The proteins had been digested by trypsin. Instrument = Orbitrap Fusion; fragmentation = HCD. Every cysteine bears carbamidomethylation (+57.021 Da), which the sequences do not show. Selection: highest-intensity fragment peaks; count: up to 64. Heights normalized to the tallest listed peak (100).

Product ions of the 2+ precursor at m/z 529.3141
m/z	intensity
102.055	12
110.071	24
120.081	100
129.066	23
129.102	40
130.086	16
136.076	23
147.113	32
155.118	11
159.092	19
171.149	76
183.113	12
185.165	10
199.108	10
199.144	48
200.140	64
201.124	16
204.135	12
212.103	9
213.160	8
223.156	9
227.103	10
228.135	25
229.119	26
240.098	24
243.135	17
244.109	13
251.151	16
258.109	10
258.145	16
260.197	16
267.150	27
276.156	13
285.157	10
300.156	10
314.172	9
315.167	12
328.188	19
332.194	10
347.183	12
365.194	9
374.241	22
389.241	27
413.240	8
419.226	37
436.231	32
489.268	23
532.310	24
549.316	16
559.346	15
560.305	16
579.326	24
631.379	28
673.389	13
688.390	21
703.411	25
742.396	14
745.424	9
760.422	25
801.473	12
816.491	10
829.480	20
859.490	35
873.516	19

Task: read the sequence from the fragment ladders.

A precursor at m/z 529.3141 with charge 2+ means a neutral mass of 1056.614 Da.

y series, C-terminal end first, starting from the mass of water plus a proton (19.018):
y1 147.113: +128.095 = K
y2 204.135: +57.022 = G
y3 332.194: +128.059 = Q
y4 419.226: +87.032 = S
y5 532.310: +113.084 = L/I
y6 631.379: +99.069 = V
y7 760.422: +129.043 = E
y8 859.490: +99.068 = V
MH+ minus the last y ion: 198.13 = perhaps V + V

Together the steps give (198.13 Da)VEVLSQGK, with each open stretch written as its mass. Each L may be isoleucine.

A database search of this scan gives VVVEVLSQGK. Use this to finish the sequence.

198.13 Da is VV, whose residues add up to 198.137.
Total: 1056.618 Da calculated, 1056.614 Da from the precursor.

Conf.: 99%
Peak identities: 102.055 [imm. E], 129.102 [y1-H2O], 130.086 [y1-NH3], 147.113 [y1], 171.149 [a2], 199.144 [b2], 204.135 [y2], 258.145 [y5-NH3 2+], 315.167 [y3-NH3], 328.188 [VVE internal], 332.194 [y3], 419.226 [y4], 532.310 [y5], 631.379 [y6], 760.422 [y7], 859.490 [y8]
Probably co-isolated: NIGVIADGGIK [z=2] - 228.135 [b2], 260.197 [y2], 285.157 [b3], 374.241 [y4], 489.268 [y5], 560.305 [y6], 673.389 [y7], 829.480 [y9]